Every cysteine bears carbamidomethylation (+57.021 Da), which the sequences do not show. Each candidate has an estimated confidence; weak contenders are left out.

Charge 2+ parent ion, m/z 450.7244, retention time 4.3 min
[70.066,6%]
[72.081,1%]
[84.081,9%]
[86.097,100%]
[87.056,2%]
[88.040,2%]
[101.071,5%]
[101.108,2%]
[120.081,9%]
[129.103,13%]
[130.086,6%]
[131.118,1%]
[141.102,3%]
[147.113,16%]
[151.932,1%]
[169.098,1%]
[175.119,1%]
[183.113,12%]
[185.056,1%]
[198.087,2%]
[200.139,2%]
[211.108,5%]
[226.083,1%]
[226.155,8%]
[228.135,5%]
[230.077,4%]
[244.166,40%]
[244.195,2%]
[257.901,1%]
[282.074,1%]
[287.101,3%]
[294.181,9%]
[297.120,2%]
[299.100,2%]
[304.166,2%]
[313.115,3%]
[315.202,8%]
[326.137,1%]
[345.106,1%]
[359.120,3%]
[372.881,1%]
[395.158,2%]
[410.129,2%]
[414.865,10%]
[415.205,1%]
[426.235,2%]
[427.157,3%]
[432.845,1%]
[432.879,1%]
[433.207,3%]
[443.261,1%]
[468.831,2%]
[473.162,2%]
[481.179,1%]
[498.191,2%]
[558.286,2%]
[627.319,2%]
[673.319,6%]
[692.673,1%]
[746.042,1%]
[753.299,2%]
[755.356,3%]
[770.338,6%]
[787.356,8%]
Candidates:
1. LNDS[Formyl]QAPK, 0.90
Formula: C37H61N11O15 | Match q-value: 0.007 | Protein match: Immunoglobulin G-binding protein A (spa, P38507) | Protein positions: 85-92 | Protein's organism: Staphylococcus aureus
Assigned peaks: 86.097 (immonium L/I), 244.166 (y2), 147.113 (y1), 129.103 (y1-H2O), 84.081 (immonium K-NH3), 315.202 (y3), 787.356 (y7), 226.155 (y2-H2O), 673.319 (y6), 770.338 (y7-NH3), 130.086 (y1-NH3), 70.066 (immonium P), 101.071 (immonium Q), 228.135 (b2), 211.108 (b2-NH3), 230.077 (internal-ND), 359.120 (internal-DS[Formyl]Q), 141.102 (internal-AP-CO), 200.139 (a2), 558.286 (y5), 426.235 (y4-NH3), 473.162 (internal-NDS[Formyl]Q), 87.056 (immonium N), 88.040 (immonium D), 101.108 (immonium K), 443.261 (y4), 169.098 (internal-AP), 345.106 (internal-NDS[Formyl]), 326.137 (b3-NH3)

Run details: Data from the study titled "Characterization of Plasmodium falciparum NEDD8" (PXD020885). Biological source: Saccharomyces cerevisiae. Conditions of this sample: strain: BY4741; material: anti-HA immunoprecipitate of cell lysate; genotype: wild type; treatment: anti-HA immunoprecipitation; medium: YPD; extract: in-gel tryptic digest. The protease used was trypsin. Measured on Q Exactive HF (HCD).